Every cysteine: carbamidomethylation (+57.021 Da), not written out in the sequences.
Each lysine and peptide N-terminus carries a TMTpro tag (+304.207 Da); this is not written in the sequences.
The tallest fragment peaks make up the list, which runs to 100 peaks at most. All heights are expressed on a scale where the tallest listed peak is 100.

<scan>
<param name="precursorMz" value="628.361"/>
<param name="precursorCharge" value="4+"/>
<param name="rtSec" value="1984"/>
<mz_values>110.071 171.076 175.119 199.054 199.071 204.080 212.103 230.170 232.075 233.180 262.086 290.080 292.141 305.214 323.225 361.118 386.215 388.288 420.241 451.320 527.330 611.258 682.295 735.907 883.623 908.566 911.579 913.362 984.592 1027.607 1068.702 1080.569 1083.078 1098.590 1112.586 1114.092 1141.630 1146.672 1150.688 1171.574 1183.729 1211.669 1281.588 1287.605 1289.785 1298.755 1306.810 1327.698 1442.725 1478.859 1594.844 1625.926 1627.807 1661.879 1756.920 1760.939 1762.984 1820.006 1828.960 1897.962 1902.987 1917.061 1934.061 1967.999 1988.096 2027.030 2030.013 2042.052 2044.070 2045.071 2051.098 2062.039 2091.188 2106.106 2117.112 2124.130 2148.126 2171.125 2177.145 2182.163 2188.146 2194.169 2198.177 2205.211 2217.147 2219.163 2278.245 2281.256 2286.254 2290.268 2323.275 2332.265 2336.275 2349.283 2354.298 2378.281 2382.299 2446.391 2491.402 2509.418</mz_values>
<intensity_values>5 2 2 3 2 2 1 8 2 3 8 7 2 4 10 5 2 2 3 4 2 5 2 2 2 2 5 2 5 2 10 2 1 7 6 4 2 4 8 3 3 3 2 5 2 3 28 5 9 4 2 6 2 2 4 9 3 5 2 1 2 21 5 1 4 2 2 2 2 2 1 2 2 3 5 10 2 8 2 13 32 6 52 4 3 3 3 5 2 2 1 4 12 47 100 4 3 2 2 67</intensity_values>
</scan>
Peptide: DKTSGDN[+0.9840]DGQKK (85%) / another sequence or form (15%)
Modifications: deamidation on N7
Elemental formula: C82[13C]28H184N20[15N]8O36
Bond coverage: 7 of 11
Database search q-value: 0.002
From protein: Calmodulin regulator protein PCP4 (Pcp4, P63055)
Precursor neutral mass: 2509.415 Da
Annotation: 305.214 (whole tag), 420.241 (b1), 451.320 (y1), 735.907 (y8++), 883.623 (y2), 1068.702 (y4), 1183.729 (y5), 1298.755 (y6), 1327.698 (b7), 1442.725 (b8), 1627.807 (b10), 2091.188 (y11)

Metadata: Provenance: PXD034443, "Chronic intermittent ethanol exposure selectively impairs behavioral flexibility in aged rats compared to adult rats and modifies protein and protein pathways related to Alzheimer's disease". Sample species: Rattus norvegicus. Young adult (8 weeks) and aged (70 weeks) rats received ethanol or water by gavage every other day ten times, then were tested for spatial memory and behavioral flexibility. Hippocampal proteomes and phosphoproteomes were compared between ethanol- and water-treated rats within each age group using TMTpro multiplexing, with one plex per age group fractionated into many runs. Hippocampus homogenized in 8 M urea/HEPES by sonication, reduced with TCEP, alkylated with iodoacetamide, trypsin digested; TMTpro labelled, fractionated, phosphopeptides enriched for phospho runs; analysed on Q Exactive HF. Experimental condition: material: hippocampus; time: young adult (8 weeks old at start); tmt mix: ethanol gavage and water gavage rats; fraction: 2. Enzyme used for proteolysis: trypsin. Mass spectrometer: Q Exactive HF.